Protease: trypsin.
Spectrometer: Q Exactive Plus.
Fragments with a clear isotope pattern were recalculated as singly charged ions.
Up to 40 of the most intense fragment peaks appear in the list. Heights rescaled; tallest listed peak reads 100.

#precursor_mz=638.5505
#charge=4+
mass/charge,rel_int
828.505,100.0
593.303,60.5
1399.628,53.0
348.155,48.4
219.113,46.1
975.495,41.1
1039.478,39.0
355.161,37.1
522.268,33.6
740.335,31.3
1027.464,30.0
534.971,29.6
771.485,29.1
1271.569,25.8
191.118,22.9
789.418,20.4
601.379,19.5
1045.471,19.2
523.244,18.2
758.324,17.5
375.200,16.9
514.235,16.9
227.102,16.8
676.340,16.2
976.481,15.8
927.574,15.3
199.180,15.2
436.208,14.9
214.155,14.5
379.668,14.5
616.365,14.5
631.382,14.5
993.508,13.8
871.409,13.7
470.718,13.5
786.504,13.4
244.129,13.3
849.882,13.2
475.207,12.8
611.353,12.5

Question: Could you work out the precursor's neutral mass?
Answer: 2550.173 Da, i.e. (m/z − 1.00728) × 4.

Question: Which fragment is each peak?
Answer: y3 +AER 375.200 | y4 +F 522.268 | y5 +A 593.303 | y6 +M[+15.9949] 740.335 | y9 +GEL 1039.478 | b4 475.207 | b7 +PAD 758.324 | b7++ 379.668 | b8 +L 871.409 | b8++ 436.208 | b10 +SS 1045.471 | b10++ 523.244 | b12 +PE 1271.569 | b13 +Q 1399.628 | b16++ +IGE 849.882 | y6-CH4SO 676.340 | y9-CH4SO 975.495 | b9-H2O++ 470.718 | b10-H2O 1027.464 | b10-H2O++ 514.235 | int(AF-CO) 191.118 | int(AF) 219.113 | int(PE) 227.102 | int(FAE) 348.155 | int(PEQ) 355.161

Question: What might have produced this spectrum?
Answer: AEHHPADLSSPEQIGELM[+15.9949]AFAER
Match confidence: 0.99

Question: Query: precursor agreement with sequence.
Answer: Taking 638.5525 as the calculated m/z, the error equals -3.1 ppm.